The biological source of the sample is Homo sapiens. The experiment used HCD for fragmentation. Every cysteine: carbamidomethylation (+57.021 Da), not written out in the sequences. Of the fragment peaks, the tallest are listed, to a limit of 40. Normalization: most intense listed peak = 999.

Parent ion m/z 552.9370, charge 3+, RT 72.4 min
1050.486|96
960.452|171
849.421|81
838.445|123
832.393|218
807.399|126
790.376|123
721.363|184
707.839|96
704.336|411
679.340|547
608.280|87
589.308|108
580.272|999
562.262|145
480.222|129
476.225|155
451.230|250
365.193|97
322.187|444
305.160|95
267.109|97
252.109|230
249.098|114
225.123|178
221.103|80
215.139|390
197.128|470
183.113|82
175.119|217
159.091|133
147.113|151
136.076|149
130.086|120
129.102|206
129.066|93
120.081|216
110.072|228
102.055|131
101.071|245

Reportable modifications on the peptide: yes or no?
Nope.

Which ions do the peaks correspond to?
175.119 -> y1; 322.187 -> y2; 451.230 -> y3; 580.272 -> y4; 679.340 -> y5; 807.399 -> y6; 1050.486 -> y8; 707.839 -> y12^2; 305.160 -> y2-NH3; 562.262 -> y4-H2O; 790.376 -> y6-NH3; 225.123 -> b2-H2O; 476.225 -> b5-H2O; 589.308 -> b6-H2O; 704.336 -> b7-H2O; 832.393 -> b8-H2O; 960.452 -> b9-H2O; 102.055 -> a1; 215.139 -> a2; 252.109 -> int GGH; 365.193 -> int LGGH; 101.071 -> imm(Q); 110.072 -> imm(H); 120.081 -> imm(F)

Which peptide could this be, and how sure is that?
ELGGHLDQQVEEFR
Conf.: near certain

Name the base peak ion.
The peak at m/z 580.272 belongs to y4, i.e. the last 4 residues (EEFR), charge 1+.

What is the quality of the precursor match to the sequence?
Error -0.7 ppm vs. calculated m/z 552.9374.